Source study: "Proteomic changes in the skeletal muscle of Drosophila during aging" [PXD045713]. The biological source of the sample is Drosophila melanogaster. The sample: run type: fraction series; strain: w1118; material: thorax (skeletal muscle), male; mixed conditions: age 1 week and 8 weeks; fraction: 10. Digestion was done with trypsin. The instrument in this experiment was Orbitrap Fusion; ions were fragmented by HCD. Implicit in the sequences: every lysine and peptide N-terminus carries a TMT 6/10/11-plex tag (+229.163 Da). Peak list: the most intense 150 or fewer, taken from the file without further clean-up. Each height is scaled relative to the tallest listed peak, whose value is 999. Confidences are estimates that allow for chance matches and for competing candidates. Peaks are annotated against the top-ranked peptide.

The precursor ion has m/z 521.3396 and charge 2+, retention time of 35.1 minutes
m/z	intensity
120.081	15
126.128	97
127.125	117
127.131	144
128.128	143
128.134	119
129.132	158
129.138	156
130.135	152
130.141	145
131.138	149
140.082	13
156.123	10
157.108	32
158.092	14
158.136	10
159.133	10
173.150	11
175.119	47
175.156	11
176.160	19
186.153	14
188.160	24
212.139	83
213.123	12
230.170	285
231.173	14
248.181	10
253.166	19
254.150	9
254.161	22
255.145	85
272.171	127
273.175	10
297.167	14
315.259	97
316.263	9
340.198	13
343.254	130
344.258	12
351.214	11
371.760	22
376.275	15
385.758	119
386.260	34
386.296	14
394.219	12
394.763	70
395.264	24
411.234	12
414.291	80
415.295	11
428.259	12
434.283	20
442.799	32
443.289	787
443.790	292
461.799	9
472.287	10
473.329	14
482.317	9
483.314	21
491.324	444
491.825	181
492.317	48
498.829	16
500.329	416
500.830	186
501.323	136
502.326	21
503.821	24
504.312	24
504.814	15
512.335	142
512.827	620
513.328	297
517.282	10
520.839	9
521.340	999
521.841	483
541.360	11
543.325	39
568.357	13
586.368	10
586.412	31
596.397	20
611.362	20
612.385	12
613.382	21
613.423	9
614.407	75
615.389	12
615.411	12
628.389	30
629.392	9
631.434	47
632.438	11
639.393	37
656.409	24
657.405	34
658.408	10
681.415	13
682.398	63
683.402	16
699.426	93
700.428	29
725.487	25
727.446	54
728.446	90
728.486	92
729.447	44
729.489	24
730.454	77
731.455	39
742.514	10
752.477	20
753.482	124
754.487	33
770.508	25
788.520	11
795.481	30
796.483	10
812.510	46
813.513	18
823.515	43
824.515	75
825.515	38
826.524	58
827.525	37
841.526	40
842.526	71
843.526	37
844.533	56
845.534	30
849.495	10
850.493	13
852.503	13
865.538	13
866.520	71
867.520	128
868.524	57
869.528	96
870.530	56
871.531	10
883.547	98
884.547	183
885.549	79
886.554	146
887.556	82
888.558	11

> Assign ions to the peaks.
- 126.13: reporter
- 127.13: reporter
- 127.13: reporter
- 128.13: reporter
- 128.13: reporter
- 129.13: reporter
- 129.14: reporter
- 130.14: reporter
- 130.14: reporter
- 131.14: reporter
- 157.11: y1-H2O
- 158.09: y1-NH3
- 175.12: y1
- 230.17: cleaved tag
- 231.17: cleaved tag iso1
- 254.16: y2-H2O
- 255.15: y2-NH3
- 272.17: y2
- 273.18: y2 iso1
- 315.26: a1
- 316.26: a1 iso1
- 343.25: b1
- 344.26: b1 iso1
- 385.76: b5++
- 386.26: b5++ iso1
- 386.30: a2
- 414.29: b2
- 415.30: b2 iso1
- 428.26: int ASLR
- 434.28: b6++
- 473.33: a3
- 483.31: b3-H2O
- 501.32: b3
- 502.33: b3 iso1
- 512.34: parent-H2O++
- 512.83: parent-NH3++
- 513.33: parent-NH3++ iso1
- 521.34: parent++
- 521.84: parent++ iso1
- 541.36: y4
- 586.41: a4
- 596.40: b4-H2O
- 611.36: y5-NH3
- 614.41: b4
- 615.41: b4 iso1
- 628.39: y5
- 629.39: y5 iso1
- 681.42: y6-H2O
- 682.40: y6-NH3
- 683.40: y6-NH3 iso1
- 699.43: y6
- 700.43: y6 iso1
- 742.51: a5
- 753.48: b5-NH3
- 754.49: b5-NH3 iso1
- 770.51: b5

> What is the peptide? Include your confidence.
* LASLRPR (99%)

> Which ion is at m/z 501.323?
The peak at m/z 501.323 comes from b3, that is, the first 3 residues (LAS), charge 1+.

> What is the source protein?
Rhea, isoform B (rhea, Q9VSL8), residues 2327 to 2333.

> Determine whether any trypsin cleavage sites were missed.
None present.